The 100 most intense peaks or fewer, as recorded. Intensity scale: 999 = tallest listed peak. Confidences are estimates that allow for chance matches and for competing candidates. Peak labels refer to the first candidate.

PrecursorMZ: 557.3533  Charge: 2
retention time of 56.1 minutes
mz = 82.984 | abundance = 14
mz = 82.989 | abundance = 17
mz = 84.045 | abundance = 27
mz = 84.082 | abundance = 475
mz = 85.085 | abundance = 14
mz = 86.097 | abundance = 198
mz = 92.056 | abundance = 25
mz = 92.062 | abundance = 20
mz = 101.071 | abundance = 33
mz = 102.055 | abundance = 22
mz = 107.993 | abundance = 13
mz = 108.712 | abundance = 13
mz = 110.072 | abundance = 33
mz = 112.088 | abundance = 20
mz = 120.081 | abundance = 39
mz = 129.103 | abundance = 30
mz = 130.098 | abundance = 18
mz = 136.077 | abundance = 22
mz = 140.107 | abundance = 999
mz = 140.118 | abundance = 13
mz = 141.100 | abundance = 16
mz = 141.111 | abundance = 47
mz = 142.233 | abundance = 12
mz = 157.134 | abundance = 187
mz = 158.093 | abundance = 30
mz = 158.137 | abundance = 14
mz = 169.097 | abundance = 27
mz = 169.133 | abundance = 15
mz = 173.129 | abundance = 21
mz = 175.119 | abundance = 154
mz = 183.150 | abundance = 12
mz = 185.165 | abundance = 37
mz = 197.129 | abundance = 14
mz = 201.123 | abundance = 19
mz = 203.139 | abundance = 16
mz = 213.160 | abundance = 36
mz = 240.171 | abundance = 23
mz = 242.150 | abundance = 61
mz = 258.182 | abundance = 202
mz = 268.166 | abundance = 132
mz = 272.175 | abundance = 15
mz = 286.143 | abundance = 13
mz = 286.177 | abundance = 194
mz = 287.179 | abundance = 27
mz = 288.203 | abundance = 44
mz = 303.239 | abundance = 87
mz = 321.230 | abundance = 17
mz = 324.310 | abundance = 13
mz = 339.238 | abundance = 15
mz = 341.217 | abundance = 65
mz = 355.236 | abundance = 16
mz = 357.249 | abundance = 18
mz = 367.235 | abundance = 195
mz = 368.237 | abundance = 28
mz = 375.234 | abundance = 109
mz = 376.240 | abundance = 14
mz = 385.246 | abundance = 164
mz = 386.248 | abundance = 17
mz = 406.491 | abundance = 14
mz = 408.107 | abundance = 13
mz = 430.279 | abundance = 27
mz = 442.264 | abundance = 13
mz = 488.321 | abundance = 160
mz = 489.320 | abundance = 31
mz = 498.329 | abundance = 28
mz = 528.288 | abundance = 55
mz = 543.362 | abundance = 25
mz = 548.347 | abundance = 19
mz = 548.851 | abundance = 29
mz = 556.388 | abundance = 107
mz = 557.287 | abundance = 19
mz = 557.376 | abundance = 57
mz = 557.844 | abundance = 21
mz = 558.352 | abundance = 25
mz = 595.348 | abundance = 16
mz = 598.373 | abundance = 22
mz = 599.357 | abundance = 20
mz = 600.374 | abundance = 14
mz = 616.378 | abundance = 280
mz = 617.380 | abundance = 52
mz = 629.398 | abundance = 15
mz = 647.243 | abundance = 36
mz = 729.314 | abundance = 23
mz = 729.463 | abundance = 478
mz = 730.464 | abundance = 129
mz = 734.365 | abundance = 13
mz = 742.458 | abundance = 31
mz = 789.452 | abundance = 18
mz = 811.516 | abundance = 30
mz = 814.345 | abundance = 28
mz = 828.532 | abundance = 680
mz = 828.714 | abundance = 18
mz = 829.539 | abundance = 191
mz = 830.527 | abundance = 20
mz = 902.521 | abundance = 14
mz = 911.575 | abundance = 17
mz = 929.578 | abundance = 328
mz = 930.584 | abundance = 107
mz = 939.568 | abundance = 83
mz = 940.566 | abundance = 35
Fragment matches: y1 +R 175.119; y2 +L 288.203; y3 +S 375.234; y4 +L 488.321; y5 +Q 616.378; y6 +L 729.463; y7 +V 828.532; y8 +T 929.578; b2 +K[+56.0262]T 286.177; b3 +V 385.246; b4 +L 498.329; y1-NH3 158.093; y5-H2O 598.373; y5-NH3 599.357; y8-H2O 911.575; b2-H2O 268.166; b3-H2O 367.235; a1 157.134; a2 258.182; a3 357.249; precursor-H2O 2+ 548.347; internal-TV-CO 173.129; internal-VL-CO 185.165; internal-TV 201.123; internal-VL 213.160; internal-LQ 242.150; internal-VLQ 341.217; internal-LQL 355.236; internal-TVLQ 442.264; imm Q-NH3 84.045; imm L/I 86.097; imm Q 101.071; imm R-NH3 112.088; a1 isotope 158.137; b2 isotope 287.179; b3-H2O isotope 368.237; y3 isotope 376.240; b3 isotope 386.248; y5 isotope 617.380; y6 isotope 730.464; y7 isotope 829.539; y8 isotope 930.584
Rank 1: K[+56.0262]TVLQLSLR
Reliability: 0.90
PTMs: propionylation on K1
Theoretical neutral mass: 1112.6917 Da
Mass error: +0.3 ppm
Explained intensity: 61%
Bonds covered: 8 of 8
Source protein: Serine/threonine-protein kinase VRK1 (VRK1, Q99986)
Organism: Homo sapiens
Precursor neutral mass: 1112.692 Da
Order taken from the database: none

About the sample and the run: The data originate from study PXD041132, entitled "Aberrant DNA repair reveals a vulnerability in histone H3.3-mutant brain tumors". The analysed material came from Homo sapiens. Recorded for this sample: strain: U2OS; material: cells (histone gel bands from total extract). Peptides were produced with trypsin as the protease. Fragment spectra were generated by HCD and measured on Q Exactive HF.